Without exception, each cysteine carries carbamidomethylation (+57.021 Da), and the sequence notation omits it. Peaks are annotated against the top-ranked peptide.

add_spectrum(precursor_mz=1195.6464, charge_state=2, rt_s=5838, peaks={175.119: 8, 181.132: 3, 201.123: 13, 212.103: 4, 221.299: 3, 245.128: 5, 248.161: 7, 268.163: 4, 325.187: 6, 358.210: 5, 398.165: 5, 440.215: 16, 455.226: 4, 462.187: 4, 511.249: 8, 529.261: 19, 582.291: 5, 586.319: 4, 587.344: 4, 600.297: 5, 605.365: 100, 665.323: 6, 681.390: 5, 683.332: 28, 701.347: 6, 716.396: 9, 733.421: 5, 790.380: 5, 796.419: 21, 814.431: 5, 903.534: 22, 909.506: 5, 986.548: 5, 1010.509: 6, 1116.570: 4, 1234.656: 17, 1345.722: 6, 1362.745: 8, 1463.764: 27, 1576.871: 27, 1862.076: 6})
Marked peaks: y5 = 605.365 | b8-H2O = 683.332 | y13 = 1463.764 | y14 = 1576.871 | y8 = 903.534 | b9-H2O = 796.419 | b6 = 529.261 | y11 = 1234.656 | b5-H2O = 440.215 | a2 = 201.123 | y6-NH3 = 716.396 | b6-H2O = 511.249 | y12 = 1362.745 | y2 = 248.161 | y12-NH3 = 1345.722 | b8 = 701.347 | b10-H2O = 909.506 | b9 = 814.431 | b7 = 600.297 | y6 = 733.421 | b7-H2O = 582.291 | int PF = 245.128 | int PFL = 358.210 | y5-H2O = 587.344
Matches:
* DIGTAAATILTQTTEGLQPFLTK - 0.99
PTMs: none | Molecular formula: C106H176N26O36 | Monoisotopic mass: 2389.2741 Da | Precursor mass error: +1.8 ppm | Intensity explained: 82% | Protein: NmrA-like domain-containing protein (PTTT1_LOCUS7629, A0A8J9S3J2) | Position in protein: 187-209 | Organism: Phaeodactylum tricornutum | Order not fixed by the main ion series: D1-A6, T13-E15, G16-L17, P19-L21, T22-K23

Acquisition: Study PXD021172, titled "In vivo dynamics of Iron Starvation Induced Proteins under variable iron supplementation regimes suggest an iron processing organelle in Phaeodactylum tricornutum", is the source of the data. In terms of species, the sample is from Phaeodactylum tricornutum. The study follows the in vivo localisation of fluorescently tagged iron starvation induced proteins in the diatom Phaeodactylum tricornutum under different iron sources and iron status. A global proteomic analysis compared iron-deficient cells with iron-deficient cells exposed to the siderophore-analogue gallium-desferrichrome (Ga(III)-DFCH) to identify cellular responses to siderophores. Peptides were produced with trypsin as the protease. The instrument in this experiment was Q Exactive Plus.